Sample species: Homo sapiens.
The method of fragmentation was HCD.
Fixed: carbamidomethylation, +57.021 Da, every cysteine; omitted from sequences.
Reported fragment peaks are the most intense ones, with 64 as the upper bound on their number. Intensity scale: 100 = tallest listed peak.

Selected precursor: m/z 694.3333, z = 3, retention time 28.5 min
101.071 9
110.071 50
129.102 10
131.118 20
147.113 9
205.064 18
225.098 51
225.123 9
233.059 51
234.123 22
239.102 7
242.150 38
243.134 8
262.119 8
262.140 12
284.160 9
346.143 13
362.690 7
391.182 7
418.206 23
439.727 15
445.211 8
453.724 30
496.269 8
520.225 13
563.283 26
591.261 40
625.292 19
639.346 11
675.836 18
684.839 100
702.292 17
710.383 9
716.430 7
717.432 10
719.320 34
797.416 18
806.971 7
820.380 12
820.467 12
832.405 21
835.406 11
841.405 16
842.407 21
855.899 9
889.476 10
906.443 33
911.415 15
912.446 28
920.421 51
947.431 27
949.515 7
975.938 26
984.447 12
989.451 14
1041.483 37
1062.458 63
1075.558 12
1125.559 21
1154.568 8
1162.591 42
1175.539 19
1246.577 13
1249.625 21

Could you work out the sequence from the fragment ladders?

The neutral mass of the precursor (m/z 694.3333, 3+) is 2079.978 Da.

y ladder, read from the C-terminal end, beginning with water plus a proton (19.018):
y1 147.113: +128.095 = K
y2 262.140: +115.027 = D
y3 391.182: +129.042 = E
y4 520.225: +129.043 = E
y5 591.261: +71.036 = A
y6 719.320: +128.059 = Q
y7 832.405: +113.085 = L/I
y8 947.431: +115.026 = D
y9 1062.458: +115.027 = D
y10 1175.539: +113.081 = L/I
y11 1246.577: +71.038 = A
Mass difference, last y ion to MH+: 834.41 = an open gap

b ions: N-terminus first, starting mass one proton (1.007):
b2 242.150: +241.143 = tentatively L/I + Q, order unknown
b ion 835.406: +593.256 = an open gap
b ion 906.443: +71.037 = A

Together the steps give (241.143 Da)(593.256 Da)ALDDLQAEEDK, with each open stretch written as its mass. L is written for L/I.

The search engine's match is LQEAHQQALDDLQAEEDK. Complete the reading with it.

LQ accounts for the 241.143 gap (calc. 241.143).
EAHQQ accounts for the 593.256 gap (calc. 593.256).
Calculated mass 2079.971 Da; observed 2079.978 Da.

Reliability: 0.99
Peak annotations: 101.071 = Q immonium, 110.071 = H immonium, 129.102 = y1-H2O+, 147.113 = y1+, 225.123 = b2-NH3+, 242.150 = b2+, 262.140 = y2+, 391.182 = y3+, 418.206 = b7++, 445.211 = b8-NH3++, 453.724 = b8++, 520.225 = y4+, 591.261 = y5+, 625.292 = b11++, 702.292 = y6-NH3+, 719.320 = y6+, 820.380 = y14++, 832.405 = y7+, 835.406 = b7+, 855.899 = y15++, 906.443 = b8+, 911.415 = y16-H2O++, 920.421 = y16++, 947.431 = y8+, 975.938 = y17-NH3++, 984.447 = y17++, 1062.458 = y9+, 1175.539 = y10+, 1246.577 = y11+